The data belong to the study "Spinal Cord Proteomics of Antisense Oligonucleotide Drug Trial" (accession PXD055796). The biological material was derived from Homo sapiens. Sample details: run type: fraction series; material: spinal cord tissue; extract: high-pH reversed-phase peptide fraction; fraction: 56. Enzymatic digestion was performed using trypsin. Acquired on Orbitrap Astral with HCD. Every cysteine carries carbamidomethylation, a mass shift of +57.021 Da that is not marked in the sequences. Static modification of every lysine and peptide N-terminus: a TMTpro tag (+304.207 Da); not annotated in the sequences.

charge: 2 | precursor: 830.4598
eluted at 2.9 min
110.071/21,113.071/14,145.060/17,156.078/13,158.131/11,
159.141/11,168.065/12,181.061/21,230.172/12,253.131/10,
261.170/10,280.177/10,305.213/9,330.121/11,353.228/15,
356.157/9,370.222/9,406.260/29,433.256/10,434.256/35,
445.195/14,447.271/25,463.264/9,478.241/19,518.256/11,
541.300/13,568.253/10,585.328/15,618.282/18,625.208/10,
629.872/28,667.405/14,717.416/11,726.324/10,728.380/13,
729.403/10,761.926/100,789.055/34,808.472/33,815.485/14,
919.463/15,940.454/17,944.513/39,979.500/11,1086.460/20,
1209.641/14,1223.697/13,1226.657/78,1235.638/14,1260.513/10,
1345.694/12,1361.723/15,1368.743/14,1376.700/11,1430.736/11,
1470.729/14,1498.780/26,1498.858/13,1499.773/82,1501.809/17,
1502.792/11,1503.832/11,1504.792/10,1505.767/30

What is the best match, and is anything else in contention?
EPNAEVPRPIPH
Confidence: 0.99

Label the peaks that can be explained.
110.071,imm(H)
156.078,y1
253.131,y2
305.213,tag ion
353.228,internal VPR
406.260,a1
434.256,b1
463.264,y4
815.485,y7
944.513,b6
1209.641,y11-NH3
1226.657,y11

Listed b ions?
b1 and b6.

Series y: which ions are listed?
y1, y2, y4, y7 and y11.

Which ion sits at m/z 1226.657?
Peak m/z 1226.657 -> y11: the last 11 residues (PNAEVPRPIPH), charge 1+.

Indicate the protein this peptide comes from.
OCIA domain-containing protein 1 (OCIAD1, Q9NX40), residues 9 to 20.